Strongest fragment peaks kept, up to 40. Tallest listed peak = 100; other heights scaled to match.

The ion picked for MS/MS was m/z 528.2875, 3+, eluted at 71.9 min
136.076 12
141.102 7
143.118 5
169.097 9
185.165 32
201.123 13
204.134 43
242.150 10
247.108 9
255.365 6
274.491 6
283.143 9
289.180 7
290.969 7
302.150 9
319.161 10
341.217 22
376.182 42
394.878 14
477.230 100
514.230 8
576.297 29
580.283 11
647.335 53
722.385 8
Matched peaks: y1 (204.134), y2 (319.161), y3 (376.182), y4 (477.230), y5 (576.297), y6 (647.335), b3 (341.217), b6 (722.385), a2 (185.165), int(VT) (201.123), int(IQ) (242.150), Y immonium (136.076)
Top candidate: VIQYFATIAVTGDK(cam) [low]; VIQYFATIAVTGD(cam)K [very low]
The fragments leave the site open.
Neutral mass: 1581.841 Da

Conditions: The sample material stems from Mus musculus. Conditions of this sample: material: soleus muscle fiber sarcoplasm, laser-microdissected; extract: tryptic digest. The protease here was trypsin. Tandem mass spectra were obtained on Q Exactive.